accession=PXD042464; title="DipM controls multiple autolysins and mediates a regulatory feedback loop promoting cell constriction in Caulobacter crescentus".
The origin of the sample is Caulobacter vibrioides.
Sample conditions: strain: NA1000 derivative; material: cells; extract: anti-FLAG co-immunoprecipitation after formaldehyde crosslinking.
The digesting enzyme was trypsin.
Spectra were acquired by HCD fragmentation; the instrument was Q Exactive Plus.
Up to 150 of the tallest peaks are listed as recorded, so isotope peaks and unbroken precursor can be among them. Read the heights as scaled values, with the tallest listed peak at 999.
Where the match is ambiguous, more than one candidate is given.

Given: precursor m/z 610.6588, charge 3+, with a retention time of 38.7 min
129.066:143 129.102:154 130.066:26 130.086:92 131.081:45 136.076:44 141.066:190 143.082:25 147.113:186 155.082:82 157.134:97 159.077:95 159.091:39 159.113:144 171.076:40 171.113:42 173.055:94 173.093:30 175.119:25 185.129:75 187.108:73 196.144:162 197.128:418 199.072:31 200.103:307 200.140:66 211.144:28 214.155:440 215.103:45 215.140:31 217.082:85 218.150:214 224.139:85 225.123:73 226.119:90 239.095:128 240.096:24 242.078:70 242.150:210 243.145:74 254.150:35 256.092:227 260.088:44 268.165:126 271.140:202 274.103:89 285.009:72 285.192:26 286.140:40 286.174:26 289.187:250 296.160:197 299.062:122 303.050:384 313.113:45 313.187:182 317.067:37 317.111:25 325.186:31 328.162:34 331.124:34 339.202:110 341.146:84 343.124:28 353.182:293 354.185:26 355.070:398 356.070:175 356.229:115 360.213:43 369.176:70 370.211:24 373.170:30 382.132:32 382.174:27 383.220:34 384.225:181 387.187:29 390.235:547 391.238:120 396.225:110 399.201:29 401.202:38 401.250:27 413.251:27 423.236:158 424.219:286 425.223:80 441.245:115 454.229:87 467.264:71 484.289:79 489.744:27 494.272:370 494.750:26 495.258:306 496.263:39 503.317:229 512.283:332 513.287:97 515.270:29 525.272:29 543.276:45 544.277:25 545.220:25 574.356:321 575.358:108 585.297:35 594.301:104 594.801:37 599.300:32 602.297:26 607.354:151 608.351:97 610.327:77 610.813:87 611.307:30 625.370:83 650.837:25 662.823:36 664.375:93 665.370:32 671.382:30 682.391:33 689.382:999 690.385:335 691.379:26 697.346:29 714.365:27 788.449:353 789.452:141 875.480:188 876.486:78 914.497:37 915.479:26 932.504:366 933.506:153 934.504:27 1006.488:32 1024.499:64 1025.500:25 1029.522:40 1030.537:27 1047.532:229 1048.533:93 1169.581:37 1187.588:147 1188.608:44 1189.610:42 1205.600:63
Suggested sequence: QIAGAALGTDGSVDAITAAK - very strong, 99%
Modified residues: none | Formula: C77H132N22O29 | Calculated mass: 1828.9531 Da | Precursor error: +0.8 ppm | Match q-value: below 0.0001 | Protein: Elongation factor Ts (tsf, B8GWS2) | Position in protein: 99-118 | Precursor neutral mass: 1828.955 Da
Annotation: y1 147.113, y2 218.150, y3 289.187, y4 390.235, y5 503.317, y6 574.356, y7 689.382, y8 788.449, y9 875.480, y10 932.504, y11 1047.532, y13 1205.600, b2 242.150, b3 313.187, b4 370.211, b5 441.245, b6 512.283, b7 625.370, b8 682.391, y1-H2O 129.102, y1-NH3 130.086, y2-H2O 200.140, y4-NH3^2 187.108, y10-H2O 914.497, y10-NH3 915.479, y11-H2O 1029.522, y13-H2O 1187.588, y13-H2O^2 594.301, y14-H2O^2 650.837, b2-H2O 224.139, b2-NH3 225.123, b3-NH3 296.160, b4-NH3 353.182, b5-H2O 423.236, b5-NH3 424.219, b6-H2O 494.272, b6-NH3 495.258, b7-H2O 607.354, b8-H2O 664.375, b12-H2O 1024.499, a2 214.155, a3 285.192, a5 413.251, a6 484.289, internal AG 129.066, internal GT-CO 131.081, internal GT-H2O 141.066, internal AA 143.082, internal TA-H2O 155.082, internal IA-CO 157.134, internal GT 159.077, internal LG 171.113, internal DG 173.055, internal TA 173.093, internal IA 185.129, internal IT-H2O 197.128, internal TD-H2O 199.072, internal AGA 200.103, internal VD 215.103, internal IT 215.140, internal TD 217.082, internal DGS-H2O 242.078, internal GTD-H2O 256.092, internal DGS 260.088, internal AIT-H2O 268.165, internal AGAA 271.140, internal GTD 274.103, internal VDA 286.140, internal AIT 286.174, internal GTDG 331.124, internal SVDA 373.170, internal LGTD 387.187, internal DAIT 401.202, b4-NH3 iso1 354.185, y4 iso1 391.238, b5-NH3 iso1 425.223, b6-NH3 iso1 496.263, b6 iso1 513.287, y6 iso1 575.358, y13-H2O^2 iso1 594.801, y7 iso1 690.385, y8 iso1 789.452, y9 iso1 876.486, y10 iso1 933.506, y10 iso2 934.504, b12-H2O iso1 1025.500, y11 iso1 1048.533